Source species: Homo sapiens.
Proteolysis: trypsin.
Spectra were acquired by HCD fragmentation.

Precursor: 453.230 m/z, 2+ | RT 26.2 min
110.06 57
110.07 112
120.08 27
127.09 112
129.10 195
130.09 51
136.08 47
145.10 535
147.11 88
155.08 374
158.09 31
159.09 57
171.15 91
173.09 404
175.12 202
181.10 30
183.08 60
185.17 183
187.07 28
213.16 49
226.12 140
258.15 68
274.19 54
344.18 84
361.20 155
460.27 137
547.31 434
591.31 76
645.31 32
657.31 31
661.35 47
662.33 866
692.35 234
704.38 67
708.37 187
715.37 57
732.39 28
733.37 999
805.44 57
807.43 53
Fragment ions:
mz,ion
175.12,y1
361.20,y2
460.27,y3
547.31,y4
662.33,y5
733.37,y6
173.09,b2
158.09,y1-17
344.18,y2-17
645.31,y5-17
715.37,y6-18
155.08,b2-18
226.12,b3-18
145.10,a2
187.07,internal AN(+0.98)
159.09,Imm-W
First choice: ATAN(+0.98)SVWR
Probability correct: 99%
Competing matches: nothing close
Mods: deamidation on N4; Elemental formula: C39H60N12O13; Calculated monoisotopic mass: 904.4403 Da; Bond coverage: 6 of 7; Order not fixed by the main ion series: A1-T2